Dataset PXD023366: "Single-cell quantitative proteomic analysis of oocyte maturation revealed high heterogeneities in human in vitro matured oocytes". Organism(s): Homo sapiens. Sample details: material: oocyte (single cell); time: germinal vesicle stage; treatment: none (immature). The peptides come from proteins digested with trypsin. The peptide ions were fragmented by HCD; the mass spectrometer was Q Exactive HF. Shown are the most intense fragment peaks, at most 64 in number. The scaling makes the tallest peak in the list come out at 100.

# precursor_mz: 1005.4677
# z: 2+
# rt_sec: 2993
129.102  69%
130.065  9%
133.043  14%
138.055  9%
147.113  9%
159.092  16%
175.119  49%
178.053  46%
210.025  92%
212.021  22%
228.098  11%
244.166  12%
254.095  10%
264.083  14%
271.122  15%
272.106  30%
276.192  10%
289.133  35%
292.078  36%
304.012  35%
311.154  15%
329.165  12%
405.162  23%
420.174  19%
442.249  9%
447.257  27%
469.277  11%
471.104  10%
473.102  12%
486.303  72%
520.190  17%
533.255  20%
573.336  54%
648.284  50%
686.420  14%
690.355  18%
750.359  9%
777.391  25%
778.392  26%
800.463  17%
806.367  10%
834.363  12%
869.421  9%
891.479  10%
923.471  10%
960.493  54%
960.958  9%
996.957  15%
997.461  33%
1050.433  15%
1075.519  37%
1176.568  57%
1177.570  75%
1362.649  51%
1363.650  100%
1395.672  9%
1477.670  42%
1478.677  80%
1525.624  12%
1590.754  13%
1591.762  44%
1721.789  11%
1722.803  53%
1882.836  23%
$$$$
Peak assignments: Imm-C(cam) (133.043), Imm-W (159.092), y1 (175.119), b2-18 (271.122), b2-17 (272.106), b2 (289.133), internal C(cam)ML (405.162), b3 (420.174), y4-17 (469.277), y4 (486.303), internal C(cam)MLD (520.190), b4 (533.255), y5 (573.336), b5 (648.284), y6 (686.420), y7 (800.463), a6 (806.367), b6 (834.363), y8 (960.493), parent-17^2 (996.957), parent-17^2+i (997.461), b8 (1050.433), y9 (1075.519), y10 (1176.568), y10+i (1177.570), y11 (1362.649), y12 (1477.670), y13 (1590.754), y14 (1721.789)
Ranked matches:
#1 KC(cam)MLDWTDC(cam)NLSPTLR	0.99
Elemental formula: C84H136N24O27S3 | Calculated monoisotopic mass: 2008.9169 Da | Share of listed intensity explained: 49% | Bond coverage: 12 of 15 | Protein: NACHT, LRR and PYD domains-containing protein 7 (NLRP7, Q8WX94) | Location: 190-205 | Observed mass: 2008.921 Da | Residues whose order the peaks leave open: K1-C2, P13-L15